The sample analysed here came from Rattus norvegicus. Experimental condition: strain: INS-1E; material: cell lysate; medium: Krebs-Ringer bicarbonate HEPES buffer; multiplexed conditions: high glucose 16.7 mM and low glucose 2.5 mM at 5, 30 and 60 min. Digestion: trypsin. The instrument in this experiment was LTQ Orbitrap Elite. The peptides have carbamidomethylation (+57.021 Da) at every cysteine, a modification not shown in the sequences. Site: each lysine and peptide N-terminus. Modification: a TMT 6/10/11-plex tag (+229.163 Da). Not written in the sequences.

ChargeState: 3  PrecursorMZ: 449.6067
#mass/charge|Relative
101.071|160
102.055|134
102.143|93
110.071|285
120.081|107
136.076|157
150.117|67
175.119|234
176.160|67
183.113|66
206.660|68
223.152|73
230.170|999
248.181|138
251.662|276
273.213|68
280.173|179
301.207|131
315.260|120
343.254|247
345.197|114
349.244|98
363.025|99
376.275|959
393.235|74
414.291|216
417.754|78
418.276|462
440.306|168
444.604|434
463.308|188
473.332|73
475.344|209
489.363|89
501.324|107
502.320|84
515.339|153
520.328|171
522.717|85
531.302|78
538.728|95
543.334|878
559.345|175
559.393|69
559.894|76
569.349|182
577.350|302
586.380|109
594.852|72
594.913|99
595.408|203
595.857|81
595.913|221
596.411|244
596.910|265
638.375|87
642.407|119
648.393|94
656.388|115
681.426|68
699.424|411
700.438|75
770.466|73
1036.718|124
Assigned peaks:
mz,ion
102.055,immonium E
223.152,y2-H2O²⁺
230.170,intact tag
251.662,y3-H2O²⁺
280.173,y4-H2O²⁺
315.260,a1
343.254,b1
376.275,y1
414.291,b2
463.308,y2
502.320,y3-H2O
515.339,a3
520.328,y3
543.334,b3
559.345,y4-H2O
577.350,y4
642.407,b4
648.393,y5
699.424,b5
770.466,b6
Sequence: IAEVGAGGSK
Estimated probability: 99%
PTMs: only the fixed ones
Precursor error: +0.9 ppm
Share of listed intensity explained: 49%
Bonds covered: 9 of 9
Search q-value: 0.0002
Observed mass: 1345.798 Da
Order not shown by the fragments: none